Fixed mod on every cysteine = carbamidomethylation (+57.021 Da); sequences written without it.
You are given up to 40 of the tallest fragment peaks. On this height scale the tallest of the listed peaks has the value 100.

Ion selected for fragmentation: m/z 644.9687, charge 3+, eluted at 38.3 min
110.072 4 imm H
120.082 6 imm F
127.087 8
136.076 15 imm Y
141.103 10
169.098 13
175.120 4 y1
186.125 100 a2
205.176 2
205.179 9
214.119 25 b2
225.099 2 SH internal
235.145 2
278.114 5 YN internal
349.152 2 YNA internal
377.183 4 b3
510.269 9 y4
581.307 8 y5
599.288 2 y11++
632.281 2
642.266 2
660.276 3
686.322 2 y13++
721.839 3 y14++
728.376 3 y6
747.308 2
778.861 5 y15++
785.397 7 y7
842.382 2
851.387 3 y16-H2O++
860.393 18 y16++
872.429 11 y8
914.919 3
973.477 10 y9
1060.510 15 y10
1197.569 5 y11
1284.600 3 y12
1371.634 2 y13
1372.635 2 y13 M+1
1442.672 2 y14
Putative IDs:
1) NVYNASSHSTSGFASTFR [0.99]
Modified residues: none
Molecular formula: C83H121N25O29
Monoisotopic mass: 1931.8762 Da
Precursor neutral mass: 1931.884 Da
Order not shown by the fragments: N1-V2, S15-F17

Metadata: The sample derives from Homo sapiens. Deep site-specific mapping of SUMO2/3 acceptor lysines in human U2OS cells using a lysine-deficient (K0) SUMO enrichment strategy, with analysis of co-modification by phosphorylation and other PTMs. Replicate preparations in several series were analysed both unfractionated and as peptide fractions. Sample details: strain: U2OS; material: cells; method: Q Exactive HF; fraction: F2. The protease here was trypsin. Spectra were acquired by HCD fragmentation.